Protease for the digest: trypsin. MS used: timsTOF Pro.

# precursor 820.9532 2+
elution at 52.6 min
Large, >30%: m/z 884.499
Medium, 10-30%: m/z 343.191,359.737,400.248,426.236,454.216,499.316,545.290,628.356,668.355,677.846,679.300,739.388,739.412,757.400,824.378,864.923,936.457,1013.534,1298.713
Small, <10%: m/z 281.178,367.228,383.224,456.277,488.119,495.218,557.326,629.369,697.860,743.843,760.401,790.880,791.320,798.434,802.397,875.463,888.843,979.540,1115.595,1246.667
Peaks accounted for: 884.499 is y8 | 1013.534 is y9 | 1298.713 is y12 | 343.191 is b4 | 456.277 is b5 | 628.356 is b7 | 757.400 is b8 | 739.388 is b8-H2O
Peptide call: ASLALATEPPTESLLK, probability 0.90
PTMs: none
Formula: C73H125N17O25
Calculated mass: 1639.9033 Da
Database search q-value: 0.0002
Neutral mass: 1639.892 Da
Termini: one end was not made by the enzyme
Order not fixed by the main ion series: A1-A4, A6-T7, P9-K16